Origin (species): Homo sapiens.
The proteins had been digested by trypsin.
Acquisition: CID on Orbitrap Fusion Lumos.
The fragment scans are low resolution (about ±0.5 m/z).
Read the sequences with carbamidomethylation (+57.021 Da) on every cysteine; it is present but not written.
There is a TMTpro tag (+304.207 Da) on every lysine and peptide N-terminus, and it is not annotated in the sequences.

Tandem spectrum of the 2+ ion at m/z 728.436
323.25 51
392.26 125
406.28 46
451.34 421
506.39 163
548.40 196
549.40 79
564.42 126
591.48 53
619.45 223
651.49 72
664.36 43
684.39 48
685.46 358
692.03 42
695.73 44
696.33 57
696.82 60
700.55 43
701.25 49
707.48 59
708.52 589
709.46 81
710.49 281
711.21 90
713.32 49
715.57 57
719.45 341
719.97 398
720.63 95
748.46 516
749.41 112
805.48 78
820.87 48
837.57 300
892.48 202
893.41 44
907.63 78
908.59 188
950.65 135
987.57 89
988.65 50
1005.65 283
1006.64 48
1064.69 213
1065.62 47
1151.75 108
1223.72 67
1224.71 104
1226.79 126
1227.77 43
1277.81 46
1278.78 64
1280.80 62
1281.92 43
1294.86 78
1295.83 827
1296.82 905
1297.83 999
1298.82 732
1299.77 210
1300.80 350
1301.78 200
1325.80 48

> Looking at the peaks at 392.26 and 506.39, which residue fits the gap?
The step is 114.13; asparagine (N) has residue mass 114.04 and matches it.

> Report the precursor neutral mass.
That works out to 1454.857 Da: (m/z − 1.00728) × 2.

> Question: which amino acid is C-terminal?
K = lysine.

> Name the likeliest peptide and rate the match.
SNLEGSLK [firm, 99%]

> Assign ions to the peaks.
  392.26 b1
  451.34 y1
  506.39 b2
  564.42 y2
  591.48 a3
  619.45 b3
  651.49 y3
  708.52 y4
  709.46 y4 M+1
  719.45 precursor-H2O++
  748.46 b4
  749.41 b4 M+1
  805.48 b5
  837.57 y5
  892.48 b6
  893.41 b6 M+1
  950.65 y6
  987.57 b7-H2O
  1005.65 b7
  1006.64 b7 M+1
  1064.69 y7
  1065.62 y7 M+1